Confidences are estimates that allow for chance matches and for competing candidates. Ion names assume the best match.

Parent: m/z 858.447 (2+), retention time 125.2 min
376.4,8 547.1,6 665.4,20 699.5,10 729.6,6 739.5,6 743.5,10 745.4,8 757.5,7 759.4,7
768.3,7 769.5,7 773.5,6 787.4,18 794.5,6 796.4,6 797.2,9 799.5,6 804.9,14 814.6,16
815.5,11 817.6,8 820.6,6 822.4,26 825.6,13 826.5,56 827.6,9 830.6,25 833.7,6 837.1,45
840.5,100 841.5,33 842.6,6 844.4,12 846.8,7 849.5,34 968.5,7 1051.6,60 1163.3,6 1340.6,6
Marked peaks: y1 +K[TMT6plex] = 376.4, y5 = 796.4, y8 +PAS = 1051.6, b5 = 665.4, b7 +PA = 833.7, b12 = 1340.6, b6-NH3 = 745.4, precursor-H2O++ = 849.5
Match: FFQELPASDSAFK[TMT6plex] (confidence 30%)
Measured neutral mass: 1714.879 Da

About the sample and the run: The sample was taken from Mus musculus. Recorded for this sample: strain: NIH3T3; material: cell lysate; extract: biotinylated 20(S)-hydroxycholesterol probe pulldown; method: TMT6plex labelling, real-time search. Digest: trypsin. The peptide ions were fragmented by CID. Low-resolution MS/MS; allow 0.5 m/z on fragment masses.